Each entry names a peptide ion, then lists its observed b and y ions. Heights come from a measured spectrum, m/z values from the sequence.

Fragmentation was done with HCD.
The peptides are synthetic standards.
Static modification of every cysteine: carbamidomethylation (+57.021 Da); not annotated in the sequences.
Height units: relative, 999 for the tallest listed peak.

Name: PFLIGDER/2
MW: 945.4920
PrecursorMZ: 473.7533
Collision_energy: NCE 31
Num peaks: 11
175.119 107 y1+
245.128 716 b2+
304.162 789 y2+
358.213 299 b3+
419.188 28 y3+
471.297 18 b4+
476.210 337 y4+
589.294 598 y5+
643.345 24 b6+
702.378 999 y6+
849.446 582 y7+

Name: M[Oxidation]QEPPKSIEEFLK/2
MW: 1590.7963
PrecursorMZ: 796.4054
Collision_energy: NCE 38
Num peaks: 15
147.113 999 y1+
260.197 460 y2+
276.101 887 b2+
405.144 870 b3+
407.265 241 y3+
497.284 113 y8++
536.308 128 y4+
545.811 134 y9++
594.337 386 y10++
665.350 112 y5+
778.435 82 y6+
865.467 391 y7+
993.562 133 y8+
1090.614 445 y9+
1187.667 936 y10+

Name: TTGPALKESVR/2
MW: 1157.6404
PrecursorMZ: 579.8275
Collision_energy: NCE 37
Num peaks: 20
175.119 207 y1+
203.103 143 b2+
260.124 17 b3+
274.187 54 y2+
309.682 33 y5++
361.219 267 y3+
366.224 57 y6++
401.743 104 y7++
428.214 44 b5+
450.269 704 y8++
478.780 964 y9++
490.262 488 y4+
529.304 321 y10++
541.298 15 b6+
618.357 999 y5+
731.441 728 y6+
802.478 533 y7+
899.531 422 y8+
956.552 829 y9+
1057.600 52 y10+

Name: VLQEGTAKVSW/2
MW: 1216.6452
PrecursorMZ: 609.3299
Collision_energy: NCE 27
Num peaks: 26
205.097 744 y1+
213.160 743 b2+
292.129 958 y2+
341.218 568 b3+
346.192 14 y6++
374.703 31 y7++
391.198 78 y3+
414.235 28 b8++
463.769 15 b9++
470.261 237 b4+
503.254 788 y9++
507.285 40 b10++
519.293 273 y4+
527.282 49 b5+
559.796 261 y10++
590.330 338 y5+
628.330 51 b6+
691.377 195 y6+
699.367 84 b7+
748.399 978 y7+
827.462 132 b8+
877.441 999 y8+
926.531 401 b9+
1005.500 537 y9+
1013.563 318 b10+
1118.584 88 y10+

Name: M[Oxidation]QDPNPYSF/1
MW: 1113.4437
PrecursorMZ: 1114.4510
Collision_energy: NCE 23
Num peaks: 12
276.101 60 b2+
391.128 225 b3+
488.181 25 b4+
513.234 247 y4+
602.224 829 b5+
627.277 37 y5+
699.277 62 b6+
724.330 999 y6+
839.357 264 y7+
862.340 549 b7+
949.372 439 b8+
967.416 12 y8+

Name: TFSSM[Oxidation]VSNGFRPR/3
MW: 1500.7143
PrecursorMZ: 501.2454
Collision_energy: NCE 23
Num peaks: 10
249.123 134 b2+
272.172 5 y2+
336.155 16 b3+
373.706 3 y6++
417.222 22 y7++
466.757 33 y8++
540.274 38 y9++
583.790 105 y10++
627.306 999 y11++
700.841 37 y12++

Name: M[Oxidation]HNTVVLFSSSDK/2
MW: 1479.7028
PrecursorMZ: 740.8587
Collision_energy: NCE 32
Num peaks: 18
147.113 341 y1+
262.140 240 y2+
285.102 999 b2+
349.172 257 y3+
399.145 297 b3+
436.204 346 y4+
500.192 254 b4+
523.236 507 y5+
599.261 239 b5+
667.341 443 y12++
670.304 726 y6+
698.329 306 b6+
783.388 824 y7+
811.413 153 b7+
882.457 786 y8+
981.525 351 y9+
1082.573 545 y10+
1196.616 967 y11+

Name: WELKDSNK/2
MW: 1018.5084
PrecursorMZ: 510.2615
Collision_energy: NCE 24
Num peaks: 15
147.113 168 y1+
261.156 31 y2+
316.129 589 b2+
348.188 314 y3+
352.701 89 y6++
417.222 78 y7++
429.213 98 b3+
463.215 161 y4+
557.308 20 b4+
591.310 243 y5+
672.335 208 b5+
704.394 999 y6+
759.367 26 b6+
833.436 319 y7+
873.410 99 b7+

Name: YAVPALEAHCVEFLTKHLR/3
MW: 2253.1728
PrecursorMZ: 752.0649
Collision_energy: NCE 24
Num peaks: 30
175.119 14 y1+
235.108 406 b2+
288.203 5 y2+
327.706 5 y5++
334.176 130 b3+
425.262 20 y3+
431.229 6 b4+
457.782 17 y7++
553.357 6 y4+
615.350 6 b6+
651.853 23 y10++
654.405 18 y5+
720.382 19 y11++
744.393 10 b7+
755.901 33 y12++
767.489 5 y6+
815.430 5 b8+
820.422 45 y13++
876.964 39 y14++
912.483 37 y15++
914.557 9 y7+
952.489 20 b9+
961.009 999 y16++
1010.543 62 y17++
1040.538 5 b18++
1043.600 10 y8+
1046.062 26 y18++
1302.699 11 y10+
1439.758 8 y11+
1752.921 6 y14+

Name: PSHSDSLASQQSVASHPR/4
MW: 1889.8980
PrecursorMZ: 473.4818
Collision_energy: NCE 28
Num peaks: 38
175.119 44 y1+
185.092 20 b2+
205.119 25 y3++
248.635 34 y4++
262.609 203 b5++
272.172 465 y2+
284.154 122 y5++
306.125 247 b6++
322.151 50 b3+
333.688 99 y6++
337.177 72 y9+++
362.667 269 b7++
366.188 182 y10+++
377.204 244 y7++
389.867 83 y11+++
398.185 283 b8++
409.183 33 b4+
409.231 166 y3+
427.562 15 y12+++
441.233 330 y8++
496.263 635 y4+
505.262 219 y9++
524.210 120 b5+
548.778 999 y10++
567.300 939 y5+
569.760 81 b11++
584.297 822 y11++
598.622 30 y17+++
611.242 630 b6+
613.276 64 b12++
640.839 39 y12++
666.368 267 y6+
684.355 46 y13++
724.326 471 b7+
753.400 401 y7+
795.363 264 b8+
881.459 206 y8+
1010.454 20 b10+